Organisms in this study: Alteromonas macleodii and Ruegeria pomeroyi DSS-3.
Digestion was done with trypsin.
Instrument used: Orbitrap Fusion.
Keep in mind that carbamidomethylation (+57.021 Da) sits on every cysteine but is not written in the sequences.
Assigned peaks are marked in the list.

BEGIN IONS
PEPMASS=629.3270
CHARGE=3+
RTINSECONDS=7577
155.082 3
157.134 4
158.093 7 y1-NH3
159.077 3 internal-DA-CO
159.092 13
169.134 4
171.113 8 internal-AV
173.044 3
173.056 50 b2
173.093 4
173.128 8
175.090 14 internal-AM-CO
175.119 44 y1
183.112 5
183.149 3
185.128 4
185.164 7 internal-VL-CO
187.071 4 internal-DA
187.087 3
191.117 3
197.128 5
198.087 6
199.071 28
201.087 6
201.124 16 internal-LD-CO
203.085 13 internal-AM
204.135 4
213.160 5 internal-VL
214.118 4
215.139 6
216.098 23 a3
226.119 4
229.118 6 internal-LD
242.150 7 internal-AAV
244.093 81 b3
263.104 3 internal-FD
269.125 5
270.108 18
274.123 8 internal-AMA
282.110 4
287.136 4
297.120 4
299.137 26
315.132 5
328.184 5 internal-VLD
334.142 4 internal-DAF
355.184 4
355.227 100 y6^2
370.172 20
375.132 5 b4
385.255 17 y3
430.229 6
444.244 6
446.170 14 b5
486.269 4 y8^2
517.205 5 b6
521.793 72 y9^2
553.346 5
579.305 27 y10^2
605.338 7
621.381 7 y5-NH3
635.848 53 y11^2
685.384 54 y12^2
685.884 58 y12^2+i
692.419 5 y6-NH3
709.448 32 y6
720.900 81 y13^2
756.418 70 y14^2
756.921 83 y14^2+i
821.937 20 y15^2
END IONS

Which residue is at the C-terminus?
Arginine, i.e. R.

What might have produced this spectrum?
1. N(deam)GAMAAVLDAFDAPRPLR | secure, 99%

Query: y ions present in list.
y1, y3, y6, y8, y9, y10, y11, y12, y13, y14 and y15.

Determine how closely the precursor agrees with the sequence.
That is an error of +4.0 ppm, since the calculated m/z is 629.3245.

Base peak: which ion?
For m/z 355.227, the assignment is y6^2: the last 6 residues (APRPLR), charge 2+.